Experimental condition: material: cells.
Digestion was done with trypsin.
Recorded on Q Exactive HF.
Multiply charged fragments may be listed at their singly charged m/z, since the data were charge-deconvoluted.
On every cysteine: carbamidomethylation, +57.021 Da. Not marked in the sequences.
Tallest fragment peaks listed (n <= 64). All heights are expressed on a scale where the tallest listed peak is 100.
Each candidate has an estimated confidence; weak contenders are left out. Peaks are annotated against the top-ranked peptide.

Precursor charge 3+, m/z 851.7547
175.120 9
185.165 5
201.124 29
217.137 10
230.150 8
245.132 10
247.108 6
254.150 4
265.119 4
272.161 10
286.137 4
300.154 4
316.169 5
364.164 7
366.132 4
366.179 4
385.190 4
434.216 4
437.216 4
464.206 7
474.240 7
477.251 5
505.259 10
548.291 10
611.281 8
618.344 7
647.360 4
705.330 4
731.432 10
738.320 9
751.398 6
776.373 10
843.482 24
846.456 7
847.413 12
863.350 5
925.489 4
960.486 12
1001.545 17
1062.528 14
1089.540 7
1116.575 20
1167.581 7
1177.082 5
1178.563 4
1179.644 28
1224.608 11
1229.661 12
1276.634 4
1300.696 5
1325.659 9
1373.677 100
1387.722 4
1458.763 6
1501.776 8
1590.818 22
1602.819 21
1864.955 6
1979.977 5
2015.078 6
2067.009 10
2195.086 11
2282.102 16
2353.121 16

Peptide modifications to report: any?
No, nothing to report.

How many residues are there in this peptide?
24 amino acid residues.

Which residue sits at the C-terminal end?
Residue: arginine (R).

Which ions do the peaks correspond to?
m/z 175.120: y1
m/z 434.216: y3
m/z 505.259: y4
m/z 618.344: y5
m/z 731.432: y6
m/z 846.456: y7
m/z 1062.528: y9
m/z 1276.634: y11
m/z 1373.677: y12
m/z 1501.776: y13
m/z 751.398: y13^2
m/z 1602.819: y14
m/z 1864.955: y16
m/z 1979.977: y17
m/z 2067.009: y18
m/z 2195.086: y20
m/z 2282.102: y21
m/z 2353.121: y22
m/z 1177.082: y22^2
m/z 201.124: b2
m/z 272.161: b3
m/z 1089.540: y20-NH3^2
m/z 1224.608: y23-H2O^2
m/z 254.150: b3-H2O
m/z 230.150: internal TK
m/z 366.132: internal SDY

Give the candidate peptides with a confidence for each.
SLASGASDYVTKPVDTDDLIACVR - 99%

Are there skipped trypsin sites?
There are none.